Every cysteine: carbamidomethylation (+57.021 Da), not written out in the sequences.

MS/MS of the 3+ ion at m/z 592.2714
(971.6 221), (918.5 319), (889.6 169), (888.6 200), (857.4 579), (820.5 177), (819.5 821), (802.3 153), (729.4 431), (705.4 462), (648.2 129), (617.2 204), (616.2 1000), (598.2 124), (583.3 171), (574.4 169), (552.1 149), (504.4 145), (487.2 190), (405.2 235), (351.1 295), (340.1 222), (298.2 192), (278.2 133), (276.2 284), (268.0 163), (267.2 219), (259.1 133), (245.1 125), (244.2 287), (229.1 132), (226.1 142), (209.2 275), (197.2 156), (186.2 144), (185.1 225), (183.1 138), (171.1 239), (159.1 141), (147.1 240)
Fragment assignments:
| m/z | ion |
|---|---|
| 147.1 | y1 +K |
| 276.2 | y2 +E |
| 405.2 | y3 +E |
| 504.4 | y4 +V |
| 648.2 | y6 +GS |
| 705.4 | y7 +G |
| 819.5 | y8 +N |
| 918.5 | y9 +V |
| 209.2 | b2 +AH |
| 340.1 | b3 +M |
| 487.2 | b4 +M(+15.99) |
| 244.2 | b4++ |
| 616.2 | b5 +E |
| 729.4 | b6 +I |
| 857.4 | b7 +Q |
| 259.1 | y2-NH3 |
| 598.2 | b5-H2O |
| 617.2 | b5 13C |
| 820.5 | y8 13C |
Rank 1: AHMM(+15.99)EIQVNGGSVEEK, medium, 75% or AHM(+15.99)MEIQVNGGSVEEK, very low, 20%

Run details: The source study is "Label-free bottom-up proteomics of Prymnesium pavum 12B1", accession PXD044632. The biological source of the sample is Prymnesium parvum. Experimental condition: strain: 12B1; material: lyophilized cell pellet; extract: tryptic peptides (urea/SDS lysate). For digestion, trypsin was used. The peptide ions were fragmented by HCD; the mass spectrometer was Orbitrap Fusion. Fragments were measured at unit resolution, so match them within 0.5 m/z.